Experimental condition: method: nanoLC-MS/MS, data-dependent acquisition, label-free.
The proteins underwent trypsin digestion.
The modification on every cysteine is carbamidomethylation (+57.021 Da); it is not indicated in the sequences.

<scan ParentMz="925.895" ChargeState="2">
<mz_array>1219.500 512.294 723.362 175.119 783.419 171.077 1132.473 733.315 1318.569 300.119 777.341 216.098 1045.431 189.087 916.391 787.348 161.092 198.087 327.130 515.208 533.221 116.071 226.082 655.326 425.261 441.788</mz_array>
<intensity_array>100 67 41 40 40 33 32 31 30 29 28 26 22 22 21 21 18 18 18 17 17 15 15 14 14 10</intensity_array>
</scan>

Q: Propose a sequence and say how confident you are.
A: STENTVSSEECDSHLR
Match probability: 99%

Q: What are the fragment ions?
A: 161.092 a2, 171.077 b2-H2O, 175.119 y1, 189.087 b2, 198.087 internal NT-H2O, 216.098 internal NT, 300.119 b3-H2O, 425.261 y3, 512.294 y4, 515.208 b5-H2O, 533.221 b5, 787.348 y6, 916.391 y7, 1045.431 y8, 1132.473 y9, 1219.500 y10, 1318.569 y11

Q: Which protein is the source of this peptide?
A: Pancreatic secretory granule membrane major glycoprotein GP2 (Gp2, P19218), residues 68 to 83 (not unique: other genes encoding it, 1).